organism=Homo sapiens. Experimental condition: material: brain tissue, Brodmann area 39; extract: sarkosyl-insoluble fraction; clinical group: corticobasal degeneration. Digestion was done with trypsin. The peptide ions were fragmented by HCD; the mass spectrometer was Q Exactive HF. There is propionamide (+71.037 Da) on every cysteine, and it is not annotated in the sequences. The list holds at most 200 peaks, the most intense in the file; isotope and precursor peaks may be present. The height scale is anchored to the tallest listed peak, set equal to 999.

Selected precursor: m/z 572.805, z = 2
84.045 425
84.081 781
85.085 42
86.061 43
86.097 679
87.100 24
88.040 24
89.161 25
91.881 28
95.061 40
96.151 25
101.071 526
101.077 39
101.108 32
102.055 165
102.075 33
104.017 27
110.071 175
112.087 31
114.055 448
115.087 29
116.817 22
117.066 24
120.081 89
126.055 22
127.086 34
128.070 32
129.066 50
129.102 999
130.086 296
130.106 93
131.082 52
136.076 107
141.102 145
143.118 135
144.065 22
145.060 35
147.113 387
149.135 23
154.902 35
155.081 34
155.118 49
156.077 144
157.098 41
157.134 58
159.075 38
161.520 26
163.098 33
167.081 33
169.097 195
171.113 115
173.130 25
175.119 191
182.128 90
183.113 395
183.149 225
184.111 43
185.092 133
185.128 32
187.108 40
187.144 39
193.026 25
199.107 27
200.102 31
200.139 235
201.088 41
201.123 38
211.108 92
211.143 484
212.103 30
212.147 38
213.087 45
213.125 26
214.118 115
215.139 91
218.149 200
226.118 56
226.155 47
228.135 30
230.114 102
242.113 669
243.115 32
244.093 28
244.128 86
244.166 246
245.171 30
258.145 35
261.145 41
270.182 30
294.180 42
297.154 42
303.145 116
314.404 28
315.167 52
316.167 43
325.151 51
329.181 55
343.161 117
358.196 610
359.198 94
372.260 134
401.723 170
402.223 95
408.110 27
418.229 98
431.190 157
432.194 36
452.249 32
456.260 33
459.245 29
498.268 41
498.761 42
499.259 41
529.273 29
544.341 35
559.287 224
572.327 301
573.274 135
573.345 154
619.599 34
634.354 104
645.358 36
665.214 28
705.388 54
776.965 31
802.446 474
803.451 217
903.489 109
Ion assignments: 147.113: y1 +K; 244.166: y2 +P; 372.260: y3 +K; 634.354: y5 +FD; 705.388: y6 +A; 802.446: y7 +P; 401.723: y7++; 903.489: y8 +T; 452.249: y8++; 114.055: b1 +[Acetyl]-A; 242.113: b2 +Q; 343.161: b3 +T; 129.102: y1-H2O; 130.086: y1-NH3; 226.155: y2-H2O; 325.151: b3-H2O; 86.061: a1; 214.118: a2; 315.167: a3; 316.167: int. PAF; 431.190: int. PAFD; 559.287: int. PAFDK; 84.045: Imm-Q-NH3; 84.081: Imm-K-NH3; 88.040: Imm-D; 101.071: Imm-Q; 101.108: Imm-K; 120.081: Imm-F; 85.085: Imm-K-NH3 M+1; 130.106: y1-H2O M+1; 243.115: b2 M+1; 245.171: y2 M+1; 402.223: y7++ M+1; 432.194: int. PAFD M+1; 803.451: y7 M+1
Best candidate: [Acetyl]-AQTPAFDKPK
Estimated probability: 0.99
PTMs: acetylation on the N-terminus
Elemental formula: C52H81N13O16
Cleavages seen: 8 of 9
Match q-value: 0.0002